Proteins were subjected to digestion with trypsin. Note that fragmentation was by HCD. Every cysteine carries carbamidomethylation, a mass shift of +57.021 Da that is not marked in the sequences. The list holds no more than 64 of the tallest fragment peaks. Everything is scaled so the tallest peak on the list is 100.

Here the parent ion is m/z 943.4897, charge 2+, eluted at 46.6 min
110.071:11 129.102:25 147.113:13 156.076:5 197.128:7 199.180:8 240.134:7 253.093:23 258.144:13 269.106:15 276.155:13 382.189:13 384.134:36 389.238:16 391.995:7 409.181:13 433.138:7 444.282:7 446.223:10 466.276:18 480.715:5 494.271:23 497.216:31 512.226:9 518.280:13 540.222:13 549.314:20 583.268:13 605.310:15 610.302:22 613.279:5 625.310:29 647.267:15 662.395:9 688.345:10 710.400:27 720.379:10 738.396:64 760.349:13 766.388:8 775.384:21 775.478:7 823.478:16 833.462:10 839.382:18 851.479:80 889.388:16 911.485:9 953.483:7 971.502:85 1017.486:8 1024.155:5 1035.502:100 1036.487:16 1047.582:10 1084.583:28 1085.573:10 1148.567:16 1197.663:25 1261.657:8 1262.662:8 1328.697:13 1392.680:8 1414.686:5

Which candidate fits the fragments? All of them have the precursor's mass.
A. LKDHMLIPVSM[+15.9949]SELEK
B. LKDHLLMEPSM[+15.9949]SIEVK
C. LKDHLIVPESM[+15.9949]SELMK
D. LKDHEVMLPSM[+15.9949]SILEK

Pick A, LKDHMLIPVSM[+15.9949]SELEK.

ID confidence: 99%
Assigned peaks: 110.07 is imm H | 129.10 is y1-H2O | 147.11 is y1 | 197.13 is internal PV | 253.09 is internal DH | 258.14 is y2-H2O | 269.11 is internal HM | 276.16 is y2 | 382.19 is internal HML | 384.13 is internal DHM | 389.24 is y3 | 466.28 is a4 | 494.27 is b4 | 497.22 is internal DHML | 512.23 is internal KDHM | 518.28 is y4 | 605.31 is y5 | 625.31 is b5 | 647.27 is internal PVSM[+15.9949]SE | 688.35 is y12-NH3(2+) | 710.40 is a6 | 720.38 is b6-H2O | 738.40 is b6 | 775.38 is y7-CH4SO | 823.48 is a7 | 833.46 is b7-H2O | 839.38 is y7 | 851.48 is b7 | 911.49 is parent-CH4SO(2+) | 971.50 is y9-CH4SO | 1017.49 is y9-H2O | 1035.50 is y9 | 1047.58 is b9 | 1084.58 is y10-CH4SO | 1148.57 is y10 | 1197.66 is y11-CH4SO | 1261.66 is y11 | 1262.66 is y11+i